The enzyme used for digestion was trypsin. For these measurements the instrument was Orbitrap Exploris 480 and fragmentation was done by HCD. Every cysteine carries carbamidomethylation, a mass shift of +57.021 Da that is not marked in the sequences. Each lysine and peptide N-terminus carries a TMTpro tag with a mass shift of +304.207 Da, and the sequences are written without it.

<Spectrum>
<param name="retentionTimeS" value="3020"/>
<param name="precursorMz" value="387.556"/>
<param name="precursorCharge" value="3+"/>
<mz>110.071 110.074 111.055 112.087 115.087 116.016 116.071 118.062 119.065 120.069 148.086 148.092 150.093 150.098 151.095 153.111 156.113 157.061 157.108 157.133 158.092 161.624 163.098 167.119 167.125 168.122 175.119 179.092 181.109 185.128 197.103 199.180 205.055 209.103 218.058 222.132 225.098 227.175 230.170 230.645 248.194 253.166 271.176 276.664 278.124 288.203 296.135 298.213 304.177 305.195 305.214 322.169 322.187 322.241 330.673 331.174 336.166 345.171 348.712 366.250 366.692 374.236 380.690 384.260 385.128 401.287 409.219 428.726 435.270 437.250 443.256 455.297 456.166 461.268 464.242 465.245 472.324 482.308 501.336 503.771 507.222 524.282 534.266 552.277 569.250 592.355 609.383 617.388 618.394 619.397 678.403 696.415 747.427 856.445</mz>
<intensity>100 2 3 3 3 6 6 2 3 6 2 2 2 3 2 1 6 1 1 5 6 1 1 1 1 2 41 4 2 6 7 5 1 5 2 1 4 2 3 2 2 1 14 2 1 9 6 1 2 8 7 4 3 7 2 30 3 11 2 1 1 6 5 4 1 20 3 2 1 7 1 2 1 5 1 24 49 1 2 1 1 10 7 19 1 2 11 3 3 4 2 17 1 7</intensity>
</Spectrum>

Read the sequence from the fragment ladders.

Neutral mass 1159.646 Da (precursor m/z 387.556, 3+).

The y ladder begins at 19.018 (water plus a proton) and is read from the C-terminus:
y1 175.119: +156.101 = R
y2 288.203: +113.084 = L/I
y3 401.287: +113.084 = L/I
y4 472.324: +71.037 = A
y5 609.383: +137.059 = H
y6 696.415: +87.032 = S
The whole peptide (MH+) lies 464.24 above the last y ion, matching C(+57.02) with the terminal +304.21

Reading the b ions from the N-terminus, with a proton (1.007) as the start:
b1 465.245: +464.238 = C(+57.02) with the terminal +304.21
b2 552.277: +87.032 = S

The peptide that matches is CSHALIR, with a calculated mass of 1159.646 Da. Telling L from I takes more than these masses.

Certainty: 99%
Explained peaks: imm(H) (110.071) | imm(R-NH3) (112.087) | y1-H2O (157.108) | int AL-CO (157.133) | y1-NH3 (158.092) | y1 (175.119) | int HA-CO (181.109) | int AL (185.128) | int SH-CO (197.103) | int LI-CO (199.180) | int HA (209.103) | int SH (225.098) | int LI (227.175) | y2-NH3 (271.176) | int SHA-H2O (278.124) | y2 (288.203) | int SHA (296.135) | int ALI (298.213) | y5++ (305.195) | intact tag (305.214) | int HAL (322.187) | b3-H2O++ (336.166) | b3++ (345.171) | y6++ (348.712) | b4++ (380.690) | y3-NH3 (384.260) | y3 (401.287) | int SHAL (409.219) | int HALI (435.270) | a1 (437.250) | y4-NH3 (455.297) | b1 (465.245) | y4 (472.324) | a2 (524.282) | b2-H2O (534.266) | b2 (552.277) | y5-NH3 (592.355) | y5 (609.383) | y6-H2O (678.403) | y6 (696.415)